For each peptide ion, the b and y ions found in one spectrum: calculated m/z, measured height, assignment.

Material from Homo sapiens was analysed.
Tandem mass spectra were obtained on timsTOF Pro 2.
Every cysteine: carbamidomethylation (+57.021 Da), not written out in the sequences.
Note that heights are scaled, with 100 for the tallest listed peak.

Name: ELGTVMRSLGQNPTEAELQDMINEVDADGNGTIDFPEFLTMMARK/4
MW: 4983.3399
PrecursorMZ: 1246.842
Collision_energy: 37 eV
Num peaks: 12
586.808 65 b11(2+)
612.317 83 y10(2+)
799.907 62 y13(2+)
907.441 71 b17(2+)
963.983 100 b18(2+)
1021.987 64 y18(2+)
1085.526 57 b20(2+)
1115.019 62 y20(2+)
1164.554 59 y21(2+)
1172.609 70 b11
1207.588 58 b22(2+)
1650.765 31 y29(2+)

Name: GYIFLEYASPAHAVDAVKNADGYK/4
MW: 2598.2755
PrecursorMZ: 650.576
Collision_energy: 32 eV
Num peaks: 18
221.092 45 b2
334.176 85 b3
367.198 41 y3
481.245 31 b4
483.256 64 y9(2+)
553.262 38 y5
594.329 39 b5
667.305 39 y6
694.352 51 y13(2+)
729.870 56 y14(2+)
778.397 76 y15(2+)
821.913 100 y16(2+)
857.431 45 y17(2+)
938.963 70 y18(2+)
965.505 21 y9
1003.484 54 y19(2+)
1060.026 37 y20(2+)
1080.532 36 y10

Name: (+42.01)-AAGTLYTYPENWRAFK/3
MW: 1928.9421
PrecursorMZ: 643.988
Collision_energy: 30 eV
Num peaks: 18
242.114 52 b3
343.161 38 b4
365.218 26 y3
456.245 38 b5
524.272 50 y8(2+)
605.804 91 y9(2+)
656.328 43 y10(2+)
707.399 40 y5
737.859 80 y11(2+)
794.401 100 y12(2+)
821.442 9 y6
844.925 39 y13(2+)
873.436 28 y14(2+)
908.954 22 y15(2+)
950.484 14 y7
1047.537 31 y8
1210.600 27 y9
1311.648 13 y10

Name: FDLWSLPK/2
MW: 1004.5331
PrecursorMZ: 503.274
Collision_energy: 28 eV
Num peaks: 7
244.166 51 y2
263.103 50 b2
444.282 66 y4
630.361 37 y5
743.445 100 y6
762.382 32 b6
858.472 25 y7

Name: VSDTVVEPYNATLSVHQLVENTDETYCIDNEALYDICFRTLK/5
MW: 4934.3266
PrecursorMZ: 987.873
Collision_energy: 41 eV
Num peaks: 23
403.182 90 b4
502.251 100 b5
601.319 62 b6
730.362 48 b7
764.895 16 y12(2+)
821.917 34 y13(2+)
879.430 76 y14(2+)
935.972 41 y15(2+)
1015.987 67 y16(2+)
1091.555 37 b20(2+)
1097.519 58 y17(2+)
1104.521 33 b10
1148.043 43 y18(2+)
1148.576 90 b21(2+)
1175.558 40 b11
1199.100 33 b22(2+)
1212.564 33 y19(2+)
1215.619 58 y9
1256.614 26 b23(2+)
1270.078 54 y20(2+)
1320.601 29 y21(2+)
1321.135 35 b24(2+)
1389.690 31 b13

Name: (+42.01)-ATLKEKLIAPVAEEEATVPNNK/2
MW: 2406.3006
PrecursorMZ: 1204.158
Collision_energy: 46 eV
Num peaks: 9
571.320 100 y5
585.324 57 b5
672.367 30 y6
713.419 62 b6
826.503 60 b7
939.587 8 b8
1010.624 17 b9
1277.783 49 b12
1397.691 32 y13

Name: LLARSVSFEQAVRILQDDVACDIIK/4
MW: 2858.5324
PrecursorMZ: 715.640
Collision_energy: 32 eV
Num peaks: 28
409.726 54 y7(2+)
502.282 61 b9(2+)
566.311 50 b10(2+)
588.782 56 y10(2+)
601.830 55 b11(2+)
640.414 31 b6
648.339 39 y5
651.364 57 b12(2+)
719.376 100 y6
727.446 22 b7
729.415 40 b13(2+)
779.917 59 y13(2+)
785.957 34 b14(2+)
818.444 46 y7
842.499 43 b15(2+)
864.969 90 y15(2+)
874.515 37 b8
928.999 36 y16(2+)
933.471 29 y8
964.042 28 b17(2+)
993.520 20 y17(2+)
1003.557 25 b9
1021.555 43 b18(2+)
1048.498 25 y9
1067.054 22 y18(2+)
1071.089 42 b19(2+)
1176.557 39 y10
1244.137 31 b22(2+)

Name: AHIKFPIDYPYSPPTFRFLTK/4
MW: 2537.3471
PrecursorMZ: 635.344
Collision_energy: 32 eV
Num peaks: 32
209.103 49 b2
322.187 56 b3
361.245 25 y3
404.247 50 b7(2+)
450.282 29 b4
461.761 44 b8(2+)
505.295 48 y8(2+)
543.293 44 b9(2+)
553.821 100 y9(2+)
591.819 41 b10(2+)
597.338 80 y10(2+)
597.351 15 b5
664.414 19 y5
673.351 24 b11(2+)
678.869 46 y11(2+)
694.404 63 b6
716.867 36 b12(2+)
727.396 87 y12(2+)
765.393 41 b13(2+)
807.488 21 b7
808.927 20 y13(2+)
811.482 46 y6
866.441 31 y14(2+)
912.530 44 y7
922.515 39 b8
922.983 41 y15(2+)
971.509 42 y16(2+)
1009.583 54 y8
1045.043 31 y17(2+)
1085.578 36 b9
1106.636 19 y9
1193.668 21 y10

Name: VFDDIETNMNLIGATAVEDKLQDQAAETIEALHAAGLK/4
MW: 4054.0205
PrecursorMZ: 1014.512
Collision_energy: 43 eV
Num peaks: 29
247.144 65 b2
362.171 54 b3
390.740 63 y8(2+)
459.293 47 y5
477.198 36 b4
562.327 30 y11(2+)
590.282 54 b5
596.352 27 y6
662.367 100 y13(2+)
709.436 32 y7
719.325 42 b6
820.372 48 b7
883.458 32 y17(2+)
909.515 6 y9
1004.047 41 y19(2+)
1022.599 48 y10
1065.456 46 b9
1123.647 26 y11
1145.567 58 b21(2+)
1252.690 42 y12
1261.658 66 y24(2+)
1292.583 22 b11
1297.177 43 y25(2+)
1323.727 53 y13
1325.688 28 y26(2+)
1331.139 41 b24(2+)
1382.230 31 y27(2+)
1405.667 37 b12
1673.803 42 b31(2+)

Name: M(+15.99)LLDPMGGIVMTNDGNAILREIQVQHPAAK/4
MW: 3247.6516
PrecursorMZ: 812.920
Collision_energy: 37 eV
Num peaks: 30
261.127 45 b2
374.211 48 b3
386.240 38 y4
489.238 48 b4
523.299 21 y5
586.291 27 b5
651.357 9 y6
717.331 37 b6
750.426 21 y7
751.944 43 y13(2+)
774.352 6 b7
787.462 37 y14(2+)
831.374 71 b8
844.484 26 y15(2+)
872.995 35 y16(2+)
878.484 46 y8
930.508 39 y17(2+)
944.458 97 b9
987.529 79 y18(2+)
991.568 32 y9
1038.053 59 y19(2+)
1043.526 18 b10
1103.573 100 y20(2+)
1153.108 57 y21(2+)
1186.095 30 b22(2+)
1209.650 23 y22(2+)
1238.161 29 y23(2+)
1266.671 45 y24(2+)
1275.615 14 b12
1332.191 32 y25(2+)